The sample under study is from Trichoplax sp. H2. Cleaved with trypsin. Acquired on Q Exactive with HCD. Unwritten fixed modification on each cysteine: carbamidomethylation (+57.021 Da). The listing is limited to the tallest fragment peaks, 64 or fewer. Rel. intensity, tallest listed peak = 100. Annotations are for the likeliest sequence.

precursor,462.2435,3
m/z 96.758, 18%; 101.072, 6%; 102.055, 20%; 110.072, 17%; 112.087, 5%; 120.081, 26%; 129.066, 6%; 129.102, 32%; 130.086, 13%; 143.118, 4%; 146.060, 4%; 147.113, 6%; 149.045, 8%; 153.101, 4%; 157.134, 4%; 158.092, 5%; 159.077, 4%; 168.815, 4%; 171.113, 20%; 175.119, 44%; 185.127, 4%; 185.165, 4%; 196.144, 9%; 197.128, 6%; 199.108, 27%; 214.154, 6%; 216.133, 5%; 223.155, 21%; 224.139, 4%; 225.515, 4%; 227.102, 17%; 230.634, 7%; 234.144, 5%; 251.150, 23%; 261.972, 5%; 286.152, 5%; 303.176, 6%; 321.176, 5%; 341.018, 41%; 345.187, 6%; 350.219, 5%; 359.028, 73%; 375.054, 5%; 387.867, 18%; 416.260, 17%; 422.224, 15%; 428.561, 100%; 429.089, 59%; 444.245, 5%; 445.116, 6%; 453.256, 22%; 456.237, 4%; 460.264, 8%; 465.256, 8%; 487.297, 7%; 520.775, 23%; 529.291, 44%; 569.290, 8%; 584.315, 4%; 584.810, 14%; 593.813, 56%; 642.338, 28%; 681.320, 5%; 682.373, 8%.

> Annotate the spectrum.
175.12 is y1 +R, 460.26 is y3 +RE, 230.63 is y3^2, 465.26 is y7^2, 529.29 is y8^2 +Q, 593.81 is y9^2 +E, 642.34 is y10^2 +P, 428.56 is y10^3, 199.11 is b2 +TP, 569.29 is b5 +EQI, 158.09 is y1-17, 286.15 is y2-18, 520.78 is y8-17^2, 584.81 is y9-18^2, 171.11 is a2, 456.24 is precursor-18^3, 101.07 is Q immonium, 102.06 is E immonium, 112.09 is R-17 immonium

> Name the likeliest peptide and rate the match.
1. TPEQIQLDRER, firm, 99%